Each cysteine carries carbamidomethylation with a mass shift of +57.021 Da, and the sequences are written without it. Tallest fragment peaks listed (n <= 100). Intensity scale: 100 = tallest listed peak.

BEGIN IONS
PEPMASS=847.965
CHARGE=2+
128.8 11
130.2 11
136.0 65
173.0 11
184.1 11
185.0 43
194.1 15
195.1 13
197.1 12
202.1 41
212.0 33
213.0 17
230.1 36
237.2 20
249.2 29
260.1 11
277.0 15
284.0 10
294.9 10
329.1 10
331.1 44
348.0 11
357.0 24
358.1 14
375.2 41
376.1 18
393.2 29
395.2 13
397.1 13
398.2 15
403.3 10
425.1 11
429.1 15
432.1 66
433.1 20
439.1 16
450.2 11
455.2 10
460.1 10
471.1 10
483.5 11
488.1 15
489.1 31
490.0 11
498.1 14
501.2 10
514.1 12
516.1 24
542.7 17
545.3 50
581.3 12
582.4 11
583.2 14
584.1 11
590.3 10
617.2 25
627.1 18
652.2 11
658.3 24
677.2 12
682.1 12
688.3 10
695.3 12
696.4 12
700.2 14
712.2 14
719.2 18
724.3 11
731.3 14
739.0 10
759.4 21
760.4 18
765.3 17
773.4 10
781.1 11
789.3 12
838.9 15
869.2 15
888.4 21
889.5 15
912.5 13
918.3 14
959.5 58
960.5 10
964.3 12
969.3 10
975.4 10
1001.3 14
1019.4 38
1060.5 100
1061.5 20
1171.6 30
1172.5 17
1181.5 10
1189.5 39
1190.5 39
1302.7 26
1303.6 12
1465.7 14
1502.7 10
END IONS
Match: QTYLETAETLLTALK
Probability: 99%
Mods: none | Formula: C76H127N17O26 | Calculated mass: 1693.9138 Da | Cleavages seen: 12 of 14 | Protein match: NAD-dependent epimerase/dehydratase (Tery_4900, Q10VA0) | Species: Trichodesmium erythraeum | Observed mass: 1693.915 Da | Residues the ladder does not order: Q1-T2, L14-K15
Peak labels: 1060.5 is y10; 432.1 is y4; 136.0 is immonium Y; 959.5 is y9; 545.3 is y5; 331.1 is y3; 202.1 is a2; 375.2 is b3-H2O; 1189.5 is y11; 1019.4 is b9-H2O; 230.1 is b2; 212.0 is b2-H2O; 489.1 is b4-NH3; 393.2 is b3; 1302.7 is y12; 617.2 is b5-H2O; 658.3 is y6; 888.4 is y8; 759.4 is y7; 1061.5 is y10 isotope; 433.1 is y4 isotope; 719.2 is b6-NH3; 488.1 is b4-H2O; 889.5 is y8 isotope; 838.9 is prec-H2O++; 918.3 is b8-H2O; 1465.7 is y13; 789.3 is b7-H2O; 1303.6 is y12 isotope; 260.1 is y2; 490.0 is b4-NH3 isotope; 960.5 is y9 isotope

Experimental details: The analysed material came from Trichodesmium erythraeum IMS101. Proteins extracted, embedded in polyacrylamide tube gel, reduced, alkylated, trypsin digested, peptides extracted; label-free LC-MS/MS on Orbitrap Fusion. Experimental condition: strain: IMS101. The digestion used trypsin. The instrument in this experiment was Orbitrap Fusion. Fragments were measured at unit resolution, so match them within 0.5 m/z.